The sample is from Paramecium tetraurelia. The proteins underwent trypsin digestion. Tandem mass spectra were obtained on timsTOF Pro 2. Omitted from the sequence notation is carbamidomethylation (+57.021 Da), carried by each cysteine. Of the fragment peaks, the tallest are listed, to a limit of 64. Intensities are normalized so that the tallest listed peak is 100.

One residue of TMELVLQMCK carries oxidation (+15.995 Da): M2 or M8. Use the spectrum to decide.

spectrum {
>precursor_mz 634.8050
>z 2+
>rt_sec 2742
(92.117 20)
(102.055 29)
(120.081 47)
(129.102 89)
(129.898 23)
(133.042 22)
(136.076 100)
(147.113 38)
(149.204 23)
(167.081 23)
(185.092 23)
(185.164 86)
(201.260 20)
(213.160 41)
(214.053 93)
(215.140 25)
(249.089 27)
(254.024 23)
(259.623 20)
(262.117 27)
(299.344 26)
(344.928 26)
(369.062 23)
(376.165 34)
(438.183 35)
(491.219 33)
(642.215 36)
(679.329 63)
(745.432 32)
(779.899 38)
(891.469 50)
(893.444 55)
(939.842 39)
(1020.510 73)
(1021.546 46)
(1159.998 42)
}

Placement on M2 fits y5 at 679.329, y7 at 891.469 and y8 at 1020.510; placement on M8 does not. The modification sits at M2, so the peptide is TM(ox)ELVLQMCK.

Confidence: 99%
Fragment matches: imm. E = 102.055; y1-H2O = 129.102; imm. C(cam) = 133.042; y1 = 147.113; b2-CH4SO = 185.092; b2 = 249.089; y3 = 438.183; b4 = 491.219; y5 = 679.329; y7 = 891.469; y8 = 1020.510